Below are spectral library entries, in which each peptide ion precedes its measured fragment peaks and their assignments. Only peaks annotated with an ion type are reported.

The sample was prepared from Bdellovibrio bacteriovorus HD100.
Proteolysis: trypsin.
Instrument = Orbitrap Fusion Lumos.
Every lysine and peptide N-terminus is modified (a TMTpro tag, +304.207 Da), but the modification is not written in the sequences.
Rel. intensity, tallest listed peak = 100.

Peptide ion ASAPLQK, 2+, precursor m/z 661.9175
211.144(1) [internal PL]
305.214(15) [cleaved tag]
339.201(5) [internal PLQ]
348.255(11) [a1+]
376.251(34) [b1+]
395.260(2) [y4++]
410.239(1) [internal APLQ]
435.288(4) [a2+]
445.274(3) [b2-H2O+]
451.319(37) [y1+]
463.282(38) [b2+]
506.324(17) [a3+]
516.309(11) [b3-H2O+]
534.319(56) [b3+]
561.365(3) [y2-H2O+]
562.349(6) [y2-NH3+]
579.377(22) [y2+]
631.373(6) [b4+]
652.914(5) [precursor-H2O++]
653.406(6) [precursor-NH3++]
692.462(7) [y3+]
716.462(5) [a5+]
744.454(19) [b5+]
772.485(2) [y4-NH3+]
789.513(100) [y4+]
844.519(5) [a6+]
860.552(17) [y5+]
872.513(23) [b6+]
947.583(26) [y6+]
Confidence: high

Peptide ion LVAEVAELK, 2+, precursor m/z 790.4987
300.155(4) [internal VAE]
305.214(29) [cleaved tag]
390.303(33) [a1+]
418.298(100) [b1+]
451.320(62) [y1+]
489.373(8) [a2+]
517.367(72) [b2+]
560.411(3) [a3+]
564.404(51) [y2+]
588.403(43) [b3+]
675.434(5) [y3-H2O+]
689.453(11) [a4+]
693.446(34) [y3+]
717.446(85) [b4+]
764.483(59) [y4+]
781.493(12) [precursor-H2O++]
788.517(7) [a5+]
816.514(55) [b5+]
863.551(33) [y5+]
887.551(43) [b6+]
974.581(5) [y6-H2O+]
988.596(7) [a7+]
992.592(23) [y6+]
1016.594(62) [b7+]
1045.623(2) [y7-H2O+]
1063.631(51) [y7+]
1101.686(3) [a8+]
1129.678(33) [b8+]
1162.698(35) [y8+]
Confidence: high

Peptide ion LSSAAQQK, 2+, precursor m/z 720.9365
305.215(64) [cleaved tag]
418.298(72) [b1+]
451.321(100) [y1+]
579.378(57) [y2+]
663.399(55) [b4+]
734.441(41) [b5+]
778.473(71) [y4+]
862.495(82) [b6+]
990.557(50) [b7+]
Confidence: fairly high